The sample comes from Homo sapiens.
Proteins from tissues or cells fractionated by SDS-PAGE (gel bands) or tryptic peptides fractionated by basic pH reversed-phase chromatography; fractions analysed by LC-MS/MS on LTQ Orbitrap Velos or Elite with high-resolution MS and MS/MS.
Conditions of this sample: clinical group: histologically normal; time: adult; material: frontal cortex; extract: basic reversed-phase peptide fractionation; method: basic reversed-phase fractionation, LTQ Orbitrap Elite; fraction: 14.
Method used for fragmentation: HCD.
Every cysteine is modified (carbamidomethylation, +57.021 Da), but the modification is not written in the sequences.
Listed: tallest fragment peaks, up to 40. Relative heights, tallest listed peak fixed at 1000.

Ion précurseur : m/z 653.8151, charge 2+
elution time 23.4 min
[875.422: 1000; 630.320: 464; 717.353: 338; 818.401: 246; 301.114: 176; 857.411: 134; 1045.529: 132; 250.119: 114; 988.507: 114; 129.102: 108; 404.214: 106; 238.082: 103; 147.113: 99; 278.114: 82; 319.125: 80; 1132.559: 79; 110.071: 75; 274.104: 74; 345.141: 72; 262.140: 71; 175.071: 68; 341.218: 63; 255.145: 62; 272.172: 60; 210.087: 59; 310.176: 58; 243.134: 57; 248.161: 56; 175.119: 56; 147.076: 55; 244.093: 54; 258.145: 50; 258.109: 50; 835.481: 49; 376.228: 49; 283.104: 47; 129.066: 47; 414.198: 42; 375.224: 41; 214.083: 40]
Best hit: SSSGLGTSPSSSPR
Confidence: 0.99
Modifications: none; Mass error: -0.3 ppm; Source protein: Synaptojanin-1 (SYNJ1, O43426); Residues: 1034-1047; Species: Homo sapiens; Neutral mass: 1305.616 Da; Order taken from the database: P9-S12
Fragment annotation: 875.42 y_9, 630.32 y_6, 717.35 y_7, 818.40 y_8, 301.11 b_4-H2O, 857.41 y_9-H2O, 1045.53 y_11, 988.51 y_10, 319.13 b_4, 1132.56 y_12, 175.07 b_2, 255.15 y_2-NH3, 272.17 y_2, 175.12 y_1, 147.08 a_2, 244.09 b_3-H2O, 258.15 internal SGL, 414.20 b_5-H2O